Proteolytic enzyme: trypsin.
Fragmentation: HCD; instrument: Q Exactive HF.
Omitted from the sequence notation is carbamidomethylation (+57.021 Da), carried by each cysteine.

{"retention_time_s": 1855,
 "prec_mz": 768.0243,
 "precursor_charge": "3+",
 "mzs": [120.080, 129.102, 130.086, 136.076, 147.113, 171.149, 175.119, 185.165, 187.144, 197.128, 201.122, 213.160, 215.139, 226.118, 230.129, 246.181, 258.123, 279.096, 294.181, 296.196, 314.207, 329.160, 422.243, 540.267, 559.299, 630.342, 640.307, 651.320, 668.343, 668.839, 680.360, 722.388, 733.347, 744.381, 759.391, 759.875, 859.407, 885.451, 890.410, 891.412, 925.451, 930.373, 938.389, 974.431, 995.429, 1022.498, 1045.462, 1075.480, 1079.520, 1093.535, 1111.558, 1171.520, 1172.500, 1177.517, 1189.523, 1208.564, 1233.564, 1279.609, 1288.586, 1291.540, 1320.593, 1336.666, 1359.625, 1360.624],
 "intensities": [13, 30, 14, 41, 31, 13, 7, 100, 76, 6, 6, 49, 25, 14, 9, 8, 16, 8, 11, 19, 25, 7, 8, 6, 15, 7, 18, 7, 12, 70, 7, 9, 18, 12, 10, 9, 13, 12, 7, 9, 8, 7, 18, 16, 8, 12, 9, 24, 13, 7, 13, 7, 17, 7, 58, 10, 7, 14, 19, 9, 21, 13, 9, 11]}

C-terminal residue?
Lysine [K].

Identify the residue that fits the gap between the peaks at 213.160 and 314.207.
The spacing of 101.047 matches threonine (T), whose residue mass is 101.048.

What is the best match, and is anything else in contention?
VITLGNDDDAVNTDDNAHQFK
Match probability: 0.99

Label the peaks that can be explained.
185.165 (a2), 187.144 (internal IT-CO), 1189.523 (y10), 213.160 (b2), 147.113 (y1), 129.102 (y1-H2O), 314.207 (b3), 215.139 (internal IT), 1075.480 (y9), 296.196 (b3-H2O), 1288.586 (y11), 938.389 (y17++), 1172.500 (y10-NH3), 974.431 (y8), 559.299 (y4), 130.086 (y1-NH3), 859.407 (y7), 120.080 (Imm-F), 744.381 (y6), 294.181 (y2), 1360.624 (y12 isotope), 1359.625 (y12), 1045.462 (y19++), 422.243 (y3), 1171.520 (y10-H2O), 630.342 (y5), 197.128 (internal IT-H2O)

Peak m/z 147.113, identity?
m/z 147.113: y1, the last residue (K), charge 1+.

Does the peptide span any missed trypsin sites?
None were missed.